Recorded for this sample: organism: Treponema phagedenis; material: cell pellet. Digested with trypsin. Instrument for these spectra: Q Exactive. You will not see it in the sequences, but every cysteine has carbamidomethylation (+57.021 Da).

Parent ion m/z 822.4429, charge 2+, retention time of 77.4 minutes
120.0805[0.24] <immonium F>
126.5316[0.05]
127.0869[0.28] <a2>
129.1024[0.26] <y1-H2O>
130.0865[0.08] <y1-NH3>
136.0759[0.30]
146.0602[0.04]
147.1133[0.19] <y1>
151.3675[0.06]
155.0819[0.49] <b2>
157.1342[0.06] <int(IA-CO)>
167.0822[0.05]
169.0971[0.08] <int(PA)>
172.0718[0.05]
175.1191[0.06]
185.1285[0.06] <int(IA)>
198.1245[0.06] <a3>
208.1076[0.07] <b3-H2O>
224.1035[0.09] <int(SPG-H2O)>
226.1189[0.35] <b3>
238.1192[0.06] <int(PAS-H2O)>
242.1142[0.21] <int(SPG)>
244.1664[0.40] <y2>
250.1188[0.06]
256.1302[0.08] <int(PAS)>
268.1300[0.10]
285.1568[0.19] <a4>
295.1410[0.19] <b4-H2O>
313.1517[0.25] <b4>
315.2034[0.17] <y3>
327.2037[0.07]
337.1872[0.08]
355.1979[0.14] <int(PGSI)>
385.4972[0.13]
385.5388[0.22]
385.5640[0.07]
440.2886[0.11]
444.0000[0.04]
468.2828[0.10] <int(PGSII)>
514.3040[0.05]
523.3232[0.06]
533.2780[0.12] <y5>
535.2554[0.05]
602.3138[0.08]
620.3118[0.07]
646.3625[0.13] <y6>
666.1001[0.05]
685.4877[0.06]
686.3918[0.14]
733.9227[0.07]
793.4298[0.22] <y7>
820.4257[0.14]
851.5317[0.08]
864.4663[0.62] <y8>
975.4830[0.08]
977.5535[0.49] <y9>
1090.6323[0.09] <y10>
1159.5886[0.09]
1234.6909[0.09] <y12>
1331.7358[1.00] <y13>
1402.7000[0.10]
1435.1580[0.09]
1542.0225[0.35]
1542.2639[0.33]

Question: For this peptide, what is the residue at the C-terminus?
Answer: Lysine (K).

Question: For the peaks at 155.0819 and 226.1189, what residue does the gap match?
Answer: The gap equals 71.0370 and corresponds to alanine (A), which has a residue mass of 71.0371.

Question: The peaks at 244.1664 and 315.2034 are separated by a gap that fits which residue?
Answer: Measured gap 71.0370 versus residue mass 71.0371: a match to alanine (A).

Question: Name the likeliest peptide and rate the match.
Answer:
1. GPASPGSIIAFLSMAPK [high, 99%]

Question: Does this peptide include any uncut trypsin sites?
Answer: No site was missed.

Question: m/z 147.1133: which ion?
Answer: m/z 147.1133: y1, the last residue (K), charge 1+.

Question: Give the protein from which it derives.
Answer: PTS system mannitol-specific EIICBA component (mtlA, A0A0B7H307, Treponema phagedenis), residues 294 to 310.

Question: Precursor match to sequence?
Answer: The deviation from the calculated m/z of 822.4449 is -2.4 ppm.